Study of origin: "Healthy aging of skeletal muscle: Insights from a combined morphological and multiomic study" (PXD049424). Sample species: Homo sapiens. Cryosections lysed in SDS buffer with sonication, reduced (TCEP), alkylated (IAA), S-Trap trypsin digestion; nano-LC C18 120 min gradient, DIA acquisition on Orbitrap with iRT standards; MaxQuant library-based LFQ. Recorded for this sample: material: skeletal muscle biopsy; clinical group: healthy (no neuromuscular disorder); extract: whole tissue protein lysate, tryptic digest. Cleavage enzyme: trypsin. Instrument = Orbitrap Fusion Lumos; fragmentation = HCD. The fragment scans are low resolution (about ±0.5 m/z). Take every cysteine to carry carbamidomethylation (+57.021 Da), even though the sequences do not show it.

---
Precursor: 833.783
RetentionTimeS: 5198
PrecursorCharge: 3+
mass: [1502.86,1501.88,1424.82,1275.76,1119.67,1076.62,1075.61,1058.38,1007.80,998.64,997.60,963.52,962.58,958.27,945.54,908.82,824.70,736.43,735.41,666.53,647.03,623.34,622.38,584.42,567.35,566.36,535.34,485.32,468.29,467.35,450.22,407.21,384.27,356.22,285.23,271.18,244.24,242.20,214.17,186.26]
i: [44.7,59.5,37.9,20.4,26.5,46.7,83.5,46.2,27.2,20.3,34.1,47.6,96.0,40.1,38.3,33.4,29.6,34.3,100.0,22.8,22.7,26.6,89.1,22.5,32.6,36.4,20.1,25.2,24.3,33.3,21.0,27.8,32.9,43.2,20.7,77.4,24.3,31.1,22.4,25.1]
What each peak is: 735.41 is y6, 622.38 is y5, 271.18 is b3, 963.52 is y8, 1076.62 is y9, 1058.38 is y19^2, 356.22 is a4, 958.27 is y17^2, 945.54 is y8-18, 566.36 is b6-18, 736.43 is y6 isotope, 997.60 is b10, 908.82 is y16^2, 467.35 is b5-18, 384.27 is b4, 824.70 is b16-18^2, 407.21 is y3, 1007.80 is y18^2, 623.34 is y5 isotope, 485.32 is b5, 666.53 is y18-18^3 or b7-17, 647.03 is b13-18^2, 584.42 is b6, 998.64 is b10 isotope, 535.34 is y4
Proposed sequence: VGNLTVVGKEPESILQ[+0.9840]VLSQMEK (prob. 0.25); else VGNLTVVGKEPESILQVLSQMEK selected as M+1 (prob. 0.20)
The 1 Da shift has two readings: isotope or deamidation.